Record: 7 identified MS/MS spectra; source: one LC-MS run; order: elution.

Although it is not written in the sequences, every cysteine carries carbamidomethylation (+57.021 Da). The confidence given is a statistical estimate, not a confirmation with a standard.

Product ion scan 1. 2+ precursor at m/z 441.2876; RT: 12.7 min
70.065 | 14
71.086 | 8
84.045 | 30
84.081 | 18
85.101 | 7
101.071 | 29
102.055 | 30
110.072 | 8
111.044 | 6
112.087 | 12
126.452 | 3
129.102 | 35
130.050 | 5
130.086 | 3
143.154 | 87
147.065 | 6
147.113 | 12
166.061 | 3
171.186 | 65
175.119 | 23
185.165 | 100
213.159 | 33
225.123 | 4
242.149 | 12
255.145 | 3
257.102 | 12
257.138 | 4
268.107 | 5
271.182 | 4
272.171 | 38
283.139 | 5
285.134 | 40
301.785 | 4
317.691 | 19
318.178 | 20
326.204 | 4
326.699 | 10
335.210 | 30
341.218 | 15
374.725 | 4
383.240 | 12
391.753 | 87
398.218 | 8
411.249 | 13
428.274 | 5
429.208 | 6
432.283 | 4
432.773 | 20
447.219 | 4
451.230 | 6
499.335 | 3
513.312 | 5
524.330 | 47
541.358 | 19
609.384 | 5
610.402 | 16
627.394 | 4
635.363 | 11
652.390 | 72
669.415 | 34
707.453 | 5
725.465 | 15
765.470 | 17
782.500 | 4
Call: VLQLRPR
Certainty: 99%
Elemental formula: C39H72N14O9
Error: -0.0 ppm
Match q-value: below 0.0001
Protein match: Importin N-terminal domain-containing protein (SMACR_00993, A0A8S8ZHG6)
Species: Sordaria macrospora
Observed mass: 880.561 Da
Peaks accounted for:
70.065 | 14 imm(P)
71.086 | 8 ?
84.045 | 30 imm(Q-NH3)
84.081 | 18 ?
85.101 | 7 ?
101.071 | 29 imm(Q)
102.055 | 30 ?
110.072 | 8 ?
111.044 | 6 ?
112.087 | 12 imm(R-NH3)
126.452 | 3 ?
129.102 | 35 ?
130.050 | 5 ?
130.086 | 3 ?
143.154 | 87 ?
147.065 | 6 ?
147.113 | 12 ?
166.061 | 3 ?
171.186 | 65 ?
175.119 | 23 y(1)+
185.165 | 100 a(2)+
213.159 | 33 b(2)+
225.123 | 4 ?
242.149 | 12 int LQ
255.145 | 3 y(2)-NH3+
257.102 | 12 ?
257.138 | 4 ?
268.107 | 5 ?
271.182 | 4 y(4)++
272.171 | 38 y(2)+
283.139 | 5 ?
285.134 | 40 ?
301.785 | 4 ?
317.691 | 19 ?
318.178 | 20 ?
326.204 | 4 ?
326.699 | 10 y(5)-NH3++
335.210 | 30 y(5)++
341.218 | 15 b(3)+
374.725 | 4 ?
383.240 | 12 y(6)-NH3++
391.753 | 87 y(6)++
398.218 | 8 ?
411.249 | 13 y(3)-NH3+
428.274 | 5 y(3)+
429.208 | 6 ?
432.283 | 4 precursor-H2O++
432.773 | 20 precursor-NH3++
447.219 | 4 ?
451.230 | 6 ?
499.335 | 3 ?
513.312 | 5 ?
524.330 | 47 y(4)-NH3+
541.358 | 19 y(4)+
609.384 | 5 ?
610.402 | 16 b(5)+
627.394 | 4 ?
635.363 | 11 ?
652.390 | 72 y(5)-NH3+
669.415 | 34 y(5)+
707.453 | 5 b(6)+
725.465 | 15 ?
765.470 | 17 y(6)-NH3+
782.500 | 4 y(6)+

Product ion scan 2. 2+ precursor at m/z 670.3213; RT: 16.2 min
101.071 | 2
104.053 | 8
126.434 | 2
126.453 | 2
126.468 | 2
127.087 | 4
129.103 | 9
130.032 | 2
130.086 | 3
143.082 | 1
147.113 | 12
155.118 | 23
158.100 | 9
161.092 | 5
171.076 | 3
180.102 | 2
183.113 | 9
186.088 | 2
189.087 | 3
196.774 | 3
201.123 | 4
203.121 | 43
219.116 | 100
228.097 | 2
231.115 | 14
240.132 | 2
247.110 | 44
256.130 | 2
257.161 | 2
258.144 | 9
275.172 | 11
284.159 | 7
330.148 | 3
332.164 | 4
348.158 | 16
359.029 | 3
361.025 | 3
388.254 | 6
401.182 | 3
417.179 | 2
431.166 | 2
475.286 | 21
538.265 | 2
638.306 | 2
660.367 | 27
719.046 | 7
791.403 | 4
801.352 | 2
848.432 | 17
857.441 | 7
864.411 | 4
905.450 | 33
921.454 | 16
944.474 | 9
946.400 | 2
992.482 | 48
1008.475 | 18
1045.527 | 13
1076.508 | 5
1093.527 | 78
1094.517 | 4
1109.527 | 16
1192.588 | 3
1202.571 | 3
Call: M(ox)VTSGGMGQSLQK
Certainty: 99%
Elemental formula: C53H94N16O20S2
Error: +0.7 ppm
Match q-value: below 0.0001
Protein match: Succinate-semialdehyde dehydrogenase (SMACR_00212, A0A8S9A7Z7)
Species: Sordaria macrospora
Observed mass: 1338.628 Da
Peaks accounted for:
101.071 | 2 imm(Q)
104.053 | 8 imm(M)
126.434 | 2 ?
126.453 | 2 ?
126.468 | 2 ?
127.087 | 4 ?
129.103 | 9 y(1)-H2O+
130.032 | 2 ?
130.086 | 3 y(1)-NH3+
143.082 | 1 ?
147.113 | 12 y(1)+
155.118 | 23 ?
158.100 | 9 ?
161.092 | 5 int TS-CO
171.076 | 3 int TS-H2O
180.102 | 2 ?
183.113 | 9 b(2)-CH4SO+
186.088 | 2 int GQ
189.087 | 3 int TS
196.774 | 3 ?
201.123 | 4 int VT
203.121 | 43 ?
219.116 | 100 a(2)+
228.097 | 2 ?
231.115 | 14 ?
240.132 | 2 ?
247.110 | 44 b(2)+
256.130 | 2 ?
257.161 | 2 y(2)-H2O+
258.144 | 9 y(2)-NH3+
275.172 | 11 y(2)+
284.159 | 7 b(3)-CH4SO+
330.148 | 3 b(3)-H2O+
332.164 | 4 ?
348.158 | 16 b(3)+
359.029 | 3 ?
361.025 | 3 ?
388.254 | 6 y(3)+
401.182 | 3 ?
417.179 | 2 b(4)-H2O+
431.166 | 2 ?
475.286 | 21 y(4)+
538.265 | 2 y(11)-H2O++
638.306 | 2 ?
660.367 | 27 y(6)+
719.046 | 7 ?
791.403 | 4 y(7)+
801.352 | 2 b(9)-CH4SO+
848.432 | 17 y(8)+
857.441 | 7 ?
864.411 | 4 ?
905.450 | 33 y(9)+
921.454 | 16 ?
944.474 | 9 ?
946.400 | 2 ?
992.482 | 48 y(10)+
1008.475 | 18 ?
1045.527 | 13 ?
1076.508 | 5 y(11)-NH3+
1093.527 | 78 y(11)+
1094.517 | 4 ?
1109.527 | 16 ?
1192.588 | 3 y(12)+
1202.571 | 3 ?

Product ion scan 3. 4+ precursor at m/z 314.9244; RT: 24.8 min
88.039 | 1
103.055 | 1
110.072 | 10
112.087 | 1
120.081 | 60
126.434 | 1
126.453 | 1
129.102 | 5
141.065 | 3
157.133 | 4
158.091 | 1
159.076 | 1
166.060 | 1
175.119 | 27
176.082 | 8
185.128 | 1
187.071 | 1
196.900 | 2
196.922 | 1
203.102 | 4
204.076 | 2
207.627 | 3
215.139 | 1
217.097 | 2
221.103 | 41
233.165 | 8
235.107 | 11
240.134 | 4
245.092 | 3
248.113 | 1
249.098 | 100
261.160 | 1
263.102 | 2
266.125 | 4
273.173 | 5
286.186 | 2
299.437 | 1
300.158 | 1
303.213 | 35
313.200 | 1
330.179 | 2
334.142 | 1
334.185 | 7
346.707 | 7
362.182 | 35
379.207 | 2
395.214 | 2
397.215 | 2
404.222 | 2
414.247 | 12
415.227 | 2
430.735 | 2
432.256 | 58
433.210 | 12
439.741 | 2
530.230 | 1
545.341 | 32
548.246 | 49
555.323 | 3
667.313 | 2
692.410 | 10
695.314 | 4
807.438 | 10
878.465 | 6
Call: QHIADFLEKR
Certainty: 99%
Elemental formula: C56H89N17O16
Error: +0.9 ppm
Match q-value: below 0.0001
Protein match: Glutamate pyruvate transaminase (SMACR_06144, A0A8S8ZJI5)
Species: Sordaria macrospora
Observed mass: 1255.668 Da
Peaks accounted for:
88.039 | 1 imm(D)
103.055 | 1 ?
110.072 | 10 imm(H)
112.087 | 1 imm(R-NH3)
120.081 | 60 imm(F)
126.434 | 1 ?
126.453 | 1 ?
129.102 | 5 ?
141.065 | 3 ?
157.133 | 4 int IA-CO
158.091 | 1 y(1)-NH3+
159.076 | 1 int AD-CO
166.060 | 1 ?
175.119 | 27 y(1)+
176.082 | 8 ?
185.128 | 1 int IA
187.071 | 1 int AD
196.900 | 2 ?
196.922 | 1 ?
203.102 | 4 ?
204.076 | 2 ?
207.627 | 3 y(3)-H2O++
215.139 | 1 ?
217.097 | 2 ?
221.103 | 41 ?
233.165 | 8 int FL-CO
235.107 | 11 int DF-CO
240.134 | 4 ?
245.092 | 3 ?
248.113 | 1 b(2)-H2O+
249.098 | 100 b(2)-NH3+
261.160 | 1 int FL
263.102 | 2 int DF
266.125 | 4 b(2)+
273.173 | 5 y(4)++
286.186 | 2 y(2)-NH3+
299.437 | 1 ?
300.158 | 1 int IAD
303.213 | 35 y(2)+
313.200 | 1 ?
330.179 | 2 ?
334.142 | 1 int ADF
334.185 | 7 ?
346.707 | 7 y(5)++
362.182 | 35 b(3)-NH3+
379.207 | 2 b(3)+
395.214 | 2 y(6)-H2O++
397.215 | 2 ?
404.222 | 2 y(6)++
414.247 | 12 y(3)-H2O+
415.227 | 2 y(3)-NH3+
430.735 | 2 y(7)-H2O++
432.256 | 58 y(3)+
433.210 | 12 ?
439.741 | 2 y(7)++
530.230 | 1 ?
545.341 | 32 y(4)+
548.246 | 49 b(5)-NH3+
555.323 | 3 ?
667.313 | 2 ?
692.410 | 10 y(5)+
695.314 | 4 b(6)-NH3+
807.438 | 10 y(6)+
878.465 | 6 y(7)+

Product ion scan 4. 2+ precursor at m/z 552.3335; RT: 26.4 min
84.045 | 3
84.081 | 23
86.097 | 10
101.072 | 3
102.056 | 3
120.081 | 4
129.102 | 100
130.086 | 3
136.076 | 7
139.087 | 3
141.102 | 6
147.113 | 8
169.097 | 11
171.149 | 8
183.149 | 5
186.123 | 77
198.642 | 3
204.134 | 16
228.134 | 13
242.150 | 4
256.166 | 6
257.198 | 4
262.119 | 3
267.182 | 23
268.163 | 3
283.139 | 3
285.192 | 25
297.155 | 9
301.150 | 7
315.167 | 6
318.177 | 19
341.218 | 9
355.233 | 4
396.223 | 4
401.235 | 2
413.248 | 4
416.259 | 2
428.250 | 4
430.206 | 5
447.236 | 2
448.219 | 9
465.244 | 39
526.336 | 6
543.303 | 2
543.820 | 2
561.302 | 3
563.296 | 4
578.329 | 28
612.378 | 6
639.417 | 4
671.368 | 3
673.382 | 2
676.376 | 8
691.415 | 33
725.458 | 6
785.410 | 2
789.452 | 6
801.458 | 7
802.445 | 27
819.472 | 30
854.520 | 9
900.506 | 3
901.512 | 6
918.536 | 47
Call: GKVQLIFNGK
Certainty: 99%
Elemental formula: C51H86N14O13
Error: +2.3 ppm
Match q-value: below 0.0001
Protein match: Alanine--tRNA ligase (ALA1, A0A8S8ZG11)
Species: Sordaria macrospora
Observed mass: 1102.652 Da
Peaks accounted for:
84.045 | 3 imm(Q-NH3)
84.081 | 23 imm(K-NH3)
86.097 | 10 imm(L/I)
101.072 | 3 imm(Q)
102.056 | 3 ?
120.081 | 4 imm(F)
129.102 | 100 y(1)-H2O+
130.086 | 3 y(1)-NH3+
136.076 | 7 ?
139.087 | 3 ?
141.102 | 6 ?
147.113 | 8 y(1)+
169.097 | 11 b(2)-NH3+
171.149 | 8 ?
183.149 | 5 ?
186.123 | 77 b(2)+
198.642 | 3 ?
204.134 | 16 y(2)+
228.134 | 13 int VQ
242.150 | 4 int QL
256.166 | 6 ?
257.198 | 4 a(3)+
262.119 | 3 int FN
267.182 | 23 b(3)-H2O+
268.163 | 3 b(3)-NH3+
283.139 | 3 ?
285.192 | 25 b(3)+
297.155 | 9 ?
301.150 | 7 y(3)-NH3+
315.167 | 6 ?
318.177 | 19 y(3)+
341.218 | 9 int VQL
355.233 | 4 int QLI
396.223 | 4 b(4)-NH3+
401.235 | 2 ?
413.248 | 4 b(4)+
416.259 | 2 ?
428.250 | 4 ?
430.206 | 5 ?
447.236 | 2 y(4)-H2O+
448.219 | 9 y(4)-NH3+
465.244 | 39 y(4)+
526.336 | 6 b(5)+
543.303 | 2 ?
543.820 | 2 precursor-NH3++
561.302 | 3 y(5)-NH3+
563.296 | 4 ?
578.329 | 28 y(5)+
612.378 | 6 ?
639.417 | 4 b(6)+
671.368 | 3 ?
673.382 | 2 ?
676.376 | 8 ?
691.415 | 33 y(6)+
725.458 | 6 ?
785.410 | 2 ?
789.452 | 6 ?
801.458 | 7 ?
802.445 | 27 y(7)-NH3+
819.472 | 30 y(7)+
854.520 | 9 ?
900.506 | 3 ?
901.512 | 6 y(8)-NH3+
918.536 | 47 y(8)+
Probable co-eluting peptide: GKEILM(ox)AIGR, charge 2, m/z 552.32; its peaks: b(3)+ 315.167, y(4)+ 416.259, b(4)+ 428.250, y(5)+ 563.296, y(6)+ 676.376

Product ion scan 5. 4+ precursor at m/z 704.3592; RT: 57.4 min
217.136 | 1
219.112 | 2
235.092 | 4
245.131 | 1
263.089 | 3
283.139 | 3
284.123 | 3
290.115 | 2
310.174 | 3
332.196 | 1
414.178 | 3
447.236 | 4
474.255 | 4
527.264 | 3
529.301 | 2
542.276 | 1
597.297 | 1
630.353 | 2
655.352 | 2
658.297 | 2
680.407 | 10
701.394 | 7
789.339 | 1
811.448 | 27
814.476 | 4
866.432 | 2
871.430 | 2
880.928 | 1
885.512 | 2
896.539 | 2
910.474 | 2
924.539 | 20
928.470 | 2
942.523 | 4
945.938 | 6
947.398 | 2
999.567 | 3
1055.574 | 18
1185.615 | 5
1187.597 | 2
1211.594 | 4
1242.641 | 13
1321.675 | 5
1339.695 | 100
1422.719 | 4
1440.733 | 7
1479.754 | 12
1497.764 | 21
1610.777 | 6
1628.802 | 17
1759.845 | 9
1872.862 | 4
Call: VGLKPGQMIMMMGTPGEGGGAIARPTEK
Certainty: 99%
Elemental formula: C119H204N34O36S4
Error: +0.6 ppm
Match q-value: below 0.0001
Protein match: Ubiquitin carboxyl-terminal hydrolase (SMACR_06800, A0A8S8ZPZ3)
Species: Sordaria macrospora
Observed mass: 2813.408 Da
Peaks accounted for:
217.136 | 1 int MI-CO
219.112 | 2 ?
235.092 | 4 int MM-CO
245.131 | 1 int MI
263.089 | 3 int MM
283.139 | 3 int PGQ
284.123 | 3 int PGE
290.115 | 2 int MGT
310.174 | 3 ?
332.196 | 1 b(7)-NH3++
414.178 | 3 int PGQM
447.236 | 4 y(14)+++
474.255 | 4 y(4)+
527.264 | 3 int PGQMI
529.301 | 2 ?
542.276 | 1 ?
597.297 | 1 ?
630.353 | 2 y(5)+
655.352 | 2 ?
658.297 | 2 ?
680.407 | 10 b(7)+
701.394 | 7 y(6)+
789.339 | 1 ?
811.448 | 27 b(8)+
814.476 | 4 y(7)+
866.432 | 2 ?
871.430 | 2 y(18)-H2O++
880.928 | 1 ?
885.512 | 2 y(8)+
896.539 | 2 a(9)+
910.474 | 2 ?
924.539 | 20 b(9)+
928.470 | 2 ?
942.523 | 4 ?
945.938 | 6 y(19)++
947.398 | 2 ?
999.567 | 3 y(10)+
1055.574 | 18 b(10)+
1185.615 | 5 y(12)+
1187.597 | 2 ?
1211.594 | 4 ?
1242.641 | 13 y(13)+
1321.675 | 5 y(14)-H2O+
1339.695 | 100 y(14)+
1422.719 | 4 y(15)-H2O+
1440.733 | 7 y(15)+
1479.754 | 12 y(16)-H2O+
1497.764 | 21 y(16)+
1610.777 | 6 y(17)-H2O+
1628.802 | 17 y(17)+
1759.845 | 9 y(18)+
1872.862 | 4 b(19)+

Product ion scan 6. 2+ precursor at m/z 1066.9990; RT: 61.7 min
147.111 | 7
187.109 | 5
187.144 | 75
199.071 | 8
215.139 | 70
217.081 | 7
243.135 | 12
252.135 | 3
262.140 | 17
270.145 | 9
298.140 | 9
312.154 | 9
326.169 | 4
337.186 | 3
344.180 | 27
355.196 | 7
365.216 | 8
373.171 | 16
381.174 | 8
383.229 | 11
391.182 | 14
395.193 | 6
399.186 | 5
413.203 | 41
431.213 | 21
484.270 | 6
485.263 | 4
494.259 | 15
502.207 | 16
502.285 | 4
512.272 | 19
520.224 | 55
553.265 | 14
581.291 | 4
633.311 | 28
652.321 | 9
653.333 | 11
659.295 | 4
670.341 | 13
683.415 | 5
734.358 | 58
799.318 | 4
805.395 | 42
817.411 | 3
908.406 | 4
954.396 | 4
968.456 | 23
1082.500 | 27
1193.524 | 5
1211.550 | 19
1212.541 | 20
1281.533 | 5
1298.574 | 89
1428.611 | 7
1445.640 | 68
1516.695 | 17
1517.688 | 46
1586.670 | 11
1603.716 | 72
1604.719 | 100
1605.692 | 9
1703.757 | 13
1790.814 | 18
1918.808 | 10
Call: TLESVSAFSENYATIEEDK
Certainty: 99%
Elemental formula: C92H141N21O37
Error: +1.7 ppm
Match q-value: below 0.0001
Protein match: Proteinase inhibitor, propeptide (SMACR_02308, A0A8S8ZTN0)
Species: Sordaria macrospora
Observed mass: 2131.983 Da
Peaks accounted for:
147.111 | 7 y(1)+
187.109 | 5 int SV
187.144 | 75 a(2)+
199.071 | 8 int ES-H2O
215.139 | 70 b(2)+
217.081 | 7 int ES
243.135 | 12 int LE
252.135 | 3 ?
262.140 | 17 y(2)+
270.145 | 9 ?
298.140 | 9 ?
312.154 | 9 ?
326.169 | 4 b(3)-H2O+
337.186 | 3 ?
344.180 | 27 b(3)+
355.196 | 7 ?
365.216 | 8 ?
373.171 | 16 y(3)-H2O+
381.174 | 8 ?
383.229 | 11 ?
391.182 | 14 y(3)+
395.193 | 6 ?
399.186 | 5 ?
413.203 | 41 b(4)-H2O+
431.213 | 21 b(4)+
484.270 | 6 ?
485.263 | 4 ?
494.259 | 15 ?
502.207 | 16 ?
502.285 | 4 ?
512.272 | 19 b(5)-H2O+
520.224 | 55 y(4)+
553.265 | 14 ?
581.291 | 4 ?
633.311 | 28 y(5)+
652.321 | 9 ?
653.333 | 11 ?
659.295 | 4 ?
670.341 | 13 b(7)-H2O+
683.415 | 5 ?
734.358 | 58 y(6)+
799.318 | 4 ?
805.395 | 42 y(7)+
817.411 | 3 b(8)-H2O+
908.406 | 4 ?
954.396 | 4 ?
968.456 | 23 y(8)+
1082.500 | 27 y(9)+
1193.524 | 5 y(10)-H2O+
1211.550 | 19 y(10)+
1212.541 | 20 ?
1281.533 | 5 y(11)-NH3+
1298.574 | 89 y(11)+
1428.611 | 7 y(12)-NH3+
1445.640 | 68 y(12)+
1516.695 | 17 y(13)+
1517.688 | 46 ?
1586.670 | 11 y(14)-NH3+
1603.716 | 72 y(14)+
1604.719 | 100 y(14)+ isotope
1605.692 | 9 ?
1703.757 | 13 ?
1790.814 | 18 ?
1918.808 | 10 ?

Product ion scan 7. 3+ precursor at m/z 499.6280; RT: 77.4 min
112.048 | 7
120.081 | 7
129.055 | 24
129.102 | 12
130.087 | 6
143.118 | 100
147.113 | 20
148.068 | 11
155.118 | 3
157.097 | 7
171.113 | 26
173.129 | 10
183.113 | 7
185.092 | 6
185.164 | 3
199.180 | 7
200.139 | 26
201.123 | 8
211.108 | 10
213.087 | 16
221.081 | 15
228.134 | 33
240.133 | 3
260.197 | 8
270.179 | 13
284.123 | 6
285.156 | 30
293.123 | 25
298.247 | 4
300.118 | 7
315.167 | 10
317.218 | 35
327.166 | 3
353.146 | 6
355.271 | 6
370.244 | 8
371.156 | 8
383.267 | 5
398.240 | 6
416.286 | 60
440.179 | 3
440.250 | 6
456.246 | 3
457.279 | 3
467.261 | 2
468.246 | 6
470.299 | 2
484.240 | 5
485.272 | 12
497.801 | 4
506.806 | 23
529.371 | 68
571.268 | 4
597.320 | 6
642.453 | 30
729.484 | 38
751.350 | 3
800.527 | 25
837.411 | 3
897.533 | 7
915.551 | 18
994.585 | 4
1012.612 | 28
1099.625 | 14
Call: GINLSPDASLIVGLK
Certainty: 99%
Elemental formula: C67H117N17O21
Error: +0.8 ppm
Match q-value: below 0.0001
Protein match: Heme haloperoxidase family profile domain-containing protein (SMACR_05111, A0A8S8ZRH4)
Species: Sordaria macrospora
Observed mass: 1495.862 Da
Peaks accounted for:
112.048 | 7 ?
120.081 | 7 ?
129.055 | 24 ?
129.102 | 12 y(1)-H2O+
130.087 | 6 y(1)-NH3+
143.118 | 100 a(2)+
147.113 | 20 y(1)+
148.068 | 11 ?
155.118 | 3 ?
157.097 | 7 int VG
171.113 | 26 b(2)+
173.129 | 10 int LS-CO
183.113 | 7 int LS-H2O
185.092 | 6 int SP
185.164 | 3 ?
199.180 | 7 ?
200.139 | 26 int IN-CO
201.123 | 8 int LS
211.108 | 10 ?
213.087 | 16 int PD
221.081 | 15 ?
228.134 | 33 int IN
240.133 | 3 ?
260.197 | 8 y(2)+
270.179 | 13 int IVG
284.123 | 6 int PDA
285.156 | 30 b(3)+
293.123 | 25 ?
298.247 | 4 ?
300.118 | 7 int SPD
315.167 | 10 int NLS
317.218 | 35 y(3)+
327.166 | 3 ?
353.146 | 6 ?
355.271 | 6 ?
370.244 | 8 a(4)+
371.156 | 8 int SPDA
383.267 | 5 int LIVG
398.240 | 6 b(4)+
416.286 | 60 y(4)+
440.179 | 3 ?
440.250 | 6 ?
456.246 | 3 ?
457.279 | 3 a(5)+
467.261 | 2 b(5)-H2O+
468.246 | 6 b(5)-NH3+
470.299 | 2 ?
484.240 | 5 int PDASL
485.272 | 12 b(5)+
497.801 | 4 y(10)-H2O++
506.806 | 23 y(10)++
529.371 | 68 y(5)+
571.268 | 4 ?
597.320 | 6 int PDASLI
642.453 | 30 y(6)+
729.484 | 38 y(7)+
751.350 | 3 ?
800.527 | 25 y(8)+
837.411 | 3 b(9)-H2O+
897.533 | 7 y(9)-H2O+
915.551 | 18 y(9)+
994.585 | 4 y(10)-H2O+
1012.612 | 28 y(10)+
1099.625 | 14 y(11)+

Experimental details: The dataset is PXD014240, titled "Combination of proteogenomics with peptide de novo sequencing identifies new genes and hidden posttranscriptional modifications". Origin (species): Sordaria macrospora. Recorded for this sample: strain: R19027 (wild type); genotype: wild type; genome: PRJNA391581; material: mycelium; time: 7 days; medium: BMM liquid medium; method: trypsin digestion, pH 8. Cleavage enzyme: trypsin.